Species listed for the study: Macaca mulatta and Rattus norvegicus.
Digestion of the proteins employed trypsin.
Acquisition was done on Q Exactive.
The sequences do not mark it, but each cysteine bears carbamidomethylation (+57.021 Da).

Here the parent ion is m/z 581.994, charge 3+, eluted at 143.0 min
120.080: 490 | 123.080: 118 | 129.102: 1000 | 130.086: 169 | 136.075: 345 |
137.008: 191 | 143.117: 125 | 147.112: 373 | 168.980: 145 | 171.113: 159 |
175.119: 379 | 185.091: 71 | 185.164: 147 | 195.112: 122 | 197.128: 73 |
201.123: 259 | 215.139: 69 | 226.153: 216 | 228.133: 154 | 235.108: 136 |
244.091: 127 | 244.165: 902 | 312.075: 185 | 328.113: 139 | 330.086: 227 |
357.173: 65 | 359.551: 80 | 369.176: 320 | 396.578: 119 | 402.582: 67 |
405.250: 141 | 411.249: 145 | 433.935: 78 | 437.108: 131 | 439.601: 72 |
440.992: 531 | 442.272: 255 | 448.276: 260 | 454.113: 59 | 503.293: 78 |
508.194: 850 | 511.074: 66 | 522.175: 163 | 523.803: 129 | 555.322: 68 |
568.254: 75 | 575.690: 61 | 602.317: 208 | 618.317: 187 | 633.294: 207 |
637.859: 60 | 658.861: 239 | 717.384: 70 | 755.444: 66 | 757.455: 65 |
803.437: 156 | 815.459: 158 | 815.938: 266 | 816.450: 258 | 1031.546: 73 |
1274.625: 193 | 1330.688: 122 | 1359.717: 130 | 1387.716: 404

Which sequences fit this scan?
LGGEILDYRDLAALPK 0.99

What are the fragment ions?
y1 +K at 147.112; y2 +P at 244.165; y8^2+ at 442.272; y9^2+ +Y at 523.803; y11^2+ +LD at 637.859; y15^2+ at 815.938; b2 +LG at 171.113; b3 +G at 228.133; b4 +E at 357.173; b13 at 1387.716; y1-18 at 129.102; y1-17 at 130.086; y2-18 at 226.153; a2 at 143.117; a13 at 1359.717; internal GGE at 244.091; imm(Y) at 136.075

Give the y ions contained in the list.
y1, y2, y8, y9, y11 and y15.